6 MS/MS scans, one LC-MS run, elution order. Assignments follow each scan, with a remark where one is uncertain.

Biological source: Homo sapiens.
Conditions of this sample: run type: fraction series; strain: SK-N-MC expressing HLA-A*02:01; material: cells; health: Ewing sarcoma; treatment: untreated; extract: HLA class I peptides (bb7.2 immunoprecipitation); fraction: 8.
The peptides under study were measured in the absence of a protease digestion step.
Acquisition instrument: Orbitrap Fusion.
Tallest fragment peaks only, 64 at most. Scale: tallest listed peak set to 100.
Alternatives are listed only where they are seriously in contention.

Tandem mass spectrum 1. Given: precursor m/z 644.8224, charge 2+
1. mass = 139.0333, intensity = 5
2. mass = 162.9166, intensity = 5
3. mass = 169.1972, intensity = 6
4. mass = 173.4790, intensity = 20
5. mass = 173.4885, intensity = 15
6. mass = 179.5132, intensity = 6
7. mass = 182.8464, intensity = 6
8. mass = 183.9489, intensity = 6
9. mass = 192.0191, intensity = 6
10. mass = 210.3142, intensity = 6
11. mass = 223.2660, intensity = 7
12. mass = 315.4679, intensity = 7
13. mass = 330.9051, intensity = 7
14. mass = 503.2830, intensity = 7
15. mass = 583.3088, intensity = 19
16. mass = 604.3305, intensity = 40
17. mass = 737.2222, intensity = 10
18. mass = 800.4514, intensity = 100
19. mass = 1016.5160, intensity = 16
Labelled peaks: no ion series assigned
What it could be: none found

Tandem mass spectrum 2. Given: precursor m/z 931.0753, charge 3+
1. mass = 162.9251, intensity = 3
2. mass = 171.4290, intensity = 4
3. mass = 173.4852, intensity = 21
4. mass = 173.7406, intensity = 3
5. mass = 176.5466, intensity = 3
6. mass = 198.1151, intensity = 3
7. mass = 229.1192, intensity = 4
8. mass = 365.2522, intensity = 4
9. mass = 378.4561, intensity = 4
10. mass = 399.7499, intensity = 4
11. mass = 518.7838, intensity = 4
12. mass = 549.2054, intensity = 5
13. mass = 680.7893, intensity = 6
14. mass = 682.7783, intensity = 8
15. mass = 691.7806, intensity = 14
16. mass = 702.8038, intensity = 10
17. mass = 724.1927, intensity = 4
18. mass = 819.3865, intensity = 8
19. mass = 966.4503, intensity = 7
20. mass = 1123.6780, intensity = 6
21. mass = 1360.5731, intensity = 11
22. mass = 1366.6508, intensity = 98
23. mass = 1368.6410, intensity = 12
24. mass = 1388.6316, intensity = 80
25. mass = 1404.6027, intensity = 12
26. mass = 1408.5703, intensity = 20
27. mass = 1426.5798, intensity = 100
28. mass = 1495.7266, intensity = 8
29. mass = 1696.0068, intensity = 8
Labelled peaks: no ion series assigned
What it could be: unassigned

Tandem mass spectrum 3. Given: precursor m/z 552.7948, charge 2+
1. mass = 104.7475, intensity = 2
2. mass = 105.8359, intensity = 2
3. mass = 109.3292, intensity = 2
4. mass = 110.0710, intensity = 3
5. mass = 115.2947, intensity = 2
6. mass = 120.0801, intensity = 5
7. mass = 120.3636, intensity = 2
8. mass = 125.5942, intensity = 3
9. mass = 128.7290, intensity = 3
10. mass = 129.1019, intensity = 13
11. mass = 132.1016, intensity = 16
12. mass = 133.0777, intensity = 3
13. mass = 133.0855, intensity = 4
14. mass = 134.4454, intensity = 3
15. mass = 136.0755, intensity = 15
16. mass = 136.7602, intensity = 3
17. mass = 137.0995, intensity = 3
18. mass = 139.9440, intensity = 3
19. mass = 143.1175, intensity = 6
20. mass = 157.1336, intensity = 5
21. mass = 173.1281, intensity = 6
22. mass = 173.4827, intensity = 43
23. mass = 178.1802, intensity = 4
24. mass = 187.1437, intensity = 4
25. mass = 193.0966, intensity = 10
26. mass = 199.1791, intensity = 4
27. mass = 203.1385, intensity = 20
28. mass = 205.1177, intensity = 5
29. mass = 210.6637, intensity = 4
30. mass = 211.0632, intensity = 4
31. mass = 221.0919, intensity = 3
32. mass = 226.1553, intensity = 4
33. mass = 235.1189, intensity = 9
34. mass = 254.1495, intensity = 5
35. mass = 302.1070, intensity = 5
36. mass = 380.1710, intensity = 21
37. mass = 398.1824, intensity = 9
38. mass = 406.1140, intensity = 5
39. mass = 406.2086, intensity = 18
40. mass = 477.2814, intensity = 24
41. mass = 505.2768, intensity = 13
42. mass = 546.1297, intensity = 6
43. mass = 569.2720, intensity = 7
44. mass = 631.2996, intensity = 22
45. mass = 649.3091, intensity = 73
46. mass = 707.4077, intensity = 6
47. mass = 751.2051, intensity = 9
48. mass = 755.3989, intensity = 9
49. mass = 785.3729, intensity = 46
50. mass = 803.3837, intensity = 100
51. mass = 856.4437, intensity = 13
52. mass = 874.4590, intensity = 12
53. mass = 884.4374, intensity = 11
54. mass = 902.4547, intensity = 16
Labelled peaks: 132.10 [y1 +L], 203.14 [y2 +A], 707.41 [y8], 235.12 [b2 +HP], 398.18 [b3 +Y], 649.31 [b6 +PPG], 803.38 [b8 +PG], 902.45 [b9 +V], 380.17 [b3-18], 631.30 [b6-18], 785.37 [b8-18], 884.44 [b9-18], 874.46 [a9], 254.15 [PGV internal], 406.21 [PPGPG internal], 505.28 [PPGPGV internal], 110.07 [imm. H], 136.08 [imm. Y]
What it could be:
#1 HPYPPGPGVAL	strong
Modified residues: none
Mass error: -1.2 ppm
Share of listed intensity explained: 64%
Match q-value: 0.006
Protein match: Pleiotropic regulator 1 (PLRG1, O43660)
Protein's organism: Homo sapiens

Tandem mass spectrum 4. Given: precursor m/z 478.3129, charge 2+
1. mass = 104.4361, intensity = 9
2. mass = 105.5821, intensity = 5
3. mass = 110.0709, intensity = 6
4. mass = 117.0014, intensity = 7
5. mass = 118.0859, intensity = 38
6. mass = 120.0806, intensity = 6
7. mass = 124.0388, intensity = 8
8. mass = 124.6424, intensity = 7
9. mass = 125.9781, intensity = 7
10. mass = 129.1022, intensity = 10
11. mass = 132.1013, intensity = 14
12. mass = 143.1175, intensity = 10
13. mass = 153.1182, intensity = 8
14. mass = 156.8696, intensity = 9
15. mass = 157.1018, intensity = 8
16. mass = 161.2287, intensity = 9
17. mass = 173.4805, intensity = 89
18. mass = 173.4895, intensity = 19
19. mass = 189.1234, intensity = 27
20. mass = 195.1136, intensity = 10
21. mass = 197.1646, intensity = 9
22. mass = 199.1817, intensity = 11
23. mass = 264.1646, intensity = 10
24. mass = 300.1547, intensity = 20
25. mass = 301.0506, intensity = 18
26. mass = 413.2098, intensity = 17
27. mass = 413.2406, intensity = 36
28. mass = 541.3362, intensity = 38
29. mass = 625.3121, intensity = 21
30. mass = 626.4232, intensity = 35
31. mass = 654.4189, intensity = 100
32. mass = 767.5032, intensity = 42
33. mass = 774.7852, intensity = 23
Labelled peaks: 118.09 [y1 +V], 189.12 [y2 +A], 541.34 [b6], 654.42 [b7 +L], 767.50 [b8 +L], 626.42 [a7]
What it could be:
#1 VSLAAVLLAV	weak
#2 AVSLVALLAV	very weak
#3 TVLQVLLGI	very weak

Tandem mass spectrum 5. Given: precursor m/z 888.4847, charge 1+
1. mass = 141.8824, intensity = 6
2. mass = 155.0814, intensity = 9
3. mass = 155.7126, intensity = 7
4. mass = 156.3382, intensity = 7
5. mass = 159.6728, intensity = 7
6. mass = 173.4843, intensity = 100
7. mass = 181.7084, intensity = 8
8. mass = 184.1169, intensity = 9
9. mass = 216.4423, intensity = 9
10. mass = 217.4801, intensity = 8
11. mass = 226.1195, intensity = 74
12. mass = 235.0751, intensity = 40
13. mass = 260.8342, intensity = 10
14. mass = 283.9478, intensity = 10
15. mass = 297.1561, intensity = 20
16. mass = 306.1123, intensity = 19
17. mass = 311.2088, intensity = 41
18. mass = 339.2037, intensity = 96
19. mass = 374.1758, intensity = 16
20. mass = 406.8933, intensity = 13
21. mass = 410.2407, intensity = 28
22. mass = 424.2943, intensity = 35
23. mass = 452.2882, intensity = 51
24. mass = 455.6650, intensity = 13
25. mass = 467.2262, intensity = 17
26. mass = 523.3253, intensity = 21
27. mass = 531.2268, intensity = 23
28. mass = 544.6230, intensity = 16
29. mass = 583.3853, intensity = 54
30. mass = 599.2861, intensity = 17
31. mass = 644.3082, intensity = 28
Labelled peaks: 583.39 [y6], 235.08 [b2 +SM(ox)], 306.11 [b3 +A], 531.23 [b6 +PGA], 644.31 [b7 +L], 467.23 [b6-64], 226.12 [APG internal], 297.16 [APGA internal], 339.20 [PGAL internal], 452.29 [PGALL internal]
What it could be:
#1 SM(ox)APGALLL	strong
Modified residues: oxidation on M2
Mass error: -1.4 ppm
Share of listed intensity explained: 52%
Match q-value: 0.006
Protein match: Vacuolar protein sorting-associated protein 16 homolog (VPS16, Q9H269)
Protein's organism: Homo sapiens

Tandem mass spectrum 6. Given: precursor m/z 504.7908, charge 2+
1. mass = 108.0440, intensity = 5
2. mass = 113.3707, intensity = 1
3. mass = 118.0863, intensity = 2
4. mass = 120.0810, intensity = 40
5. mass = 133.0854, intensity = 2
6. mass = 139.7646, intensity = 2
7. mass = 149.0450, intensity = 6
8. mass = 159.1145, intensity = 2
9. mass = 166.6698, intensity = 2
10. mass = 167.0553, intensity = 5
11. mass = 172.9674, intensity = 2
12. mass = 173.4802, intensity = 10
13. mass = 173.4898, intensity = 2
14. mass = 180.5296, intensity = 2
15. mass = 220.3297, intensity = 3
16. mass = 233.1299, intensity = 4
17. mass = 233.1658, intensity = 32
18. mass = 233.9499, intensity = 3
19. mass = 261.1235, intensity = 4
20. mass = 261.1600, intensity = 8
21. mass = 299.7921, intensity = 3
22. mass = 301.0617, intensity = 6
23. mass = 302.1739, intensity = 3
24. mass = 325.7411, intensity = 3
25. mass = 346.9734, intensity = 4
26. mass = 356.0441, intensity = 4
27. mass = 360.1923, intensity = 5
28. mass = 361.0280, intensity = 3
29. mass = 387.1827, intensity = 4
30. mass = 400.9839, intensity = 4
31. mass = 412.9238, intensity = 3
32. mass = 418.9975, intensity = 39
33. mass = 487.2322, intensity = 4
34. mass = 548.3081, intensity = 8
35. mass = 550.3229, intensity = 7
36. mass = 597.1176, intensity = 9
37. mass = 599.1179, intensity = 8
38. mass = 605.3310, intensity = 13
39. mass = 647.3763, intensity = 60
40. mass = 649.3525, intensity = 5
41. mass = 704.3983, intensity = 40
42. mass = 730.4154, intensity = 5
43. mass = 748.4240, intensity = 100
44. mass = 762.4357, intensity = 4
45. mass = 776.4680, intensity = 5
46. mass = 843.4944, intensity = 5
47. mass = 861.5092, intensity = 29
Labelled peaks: 118.09 [y1 +V], 748.42 [y7], 861.51 [y8 +L], 261.16 [b2 +FL], 548.31 [b5 +TSV], 647.38 [b6 +V], 730.42 [y7-18], 843.49 [y8-18], 233.17 [a2], 302.17 [LTS internal], 120.08 [imm. F]
What it could be:
#1 FLTSVVPFV	moderate